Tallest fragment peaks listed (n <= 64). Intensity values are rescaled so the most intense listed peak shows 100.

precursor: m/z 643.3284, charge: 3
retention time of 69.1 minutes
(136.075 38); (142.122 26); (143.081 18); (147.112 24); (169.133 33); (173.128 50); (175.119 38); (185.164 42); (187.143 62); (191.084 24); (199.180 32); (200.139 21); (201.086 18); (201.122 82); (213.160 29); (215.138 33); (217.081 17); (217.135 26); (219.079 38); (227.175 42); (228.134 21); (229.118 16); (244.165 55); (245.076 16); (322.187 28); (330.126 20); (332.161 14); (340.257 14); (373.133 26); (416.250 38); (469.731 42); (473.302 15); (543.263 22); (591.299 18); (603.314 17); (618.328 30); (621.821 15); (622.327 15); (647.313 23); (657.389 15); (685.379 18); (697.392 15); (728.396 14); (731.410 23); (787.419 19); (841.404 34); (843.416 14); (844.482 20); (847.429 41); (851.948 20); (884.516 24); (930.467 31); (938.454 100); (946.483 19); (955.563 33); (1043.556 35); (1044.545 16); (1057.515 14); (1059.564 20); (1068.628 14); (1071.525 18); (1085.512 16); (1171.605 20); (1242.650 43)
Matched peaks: y1 = 147.112; y2 = 244.165; y6 = 728.396; y8 = 930.467; y9 = 1043.556; y10 = 1171.605; y11 = 1242.650; y11²⁺ = 621.821; b2 = 215.138; a2 = 187.143; y11²⁺ 13C = 622.327
Match: LTDEQVAQLSDHLSFPK
Certainty: firm, 99%
Modified residues: none | Theoretical neutral mass: 1926.9687 Da | Share of listed intensity explained: 20% | Cleavages seen: 8 of 16 | Protein: Sulfotransferase domain-containing protein (100116480, A0A7M7GCU1) | Residues: 240-256

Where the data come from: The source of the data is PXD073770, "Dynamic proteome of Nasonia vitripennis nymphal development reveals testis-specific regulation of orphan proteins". Derived from Nasonia vitripennis. The digestion used trypsin. Analysis was carried out on Q Exactive HF.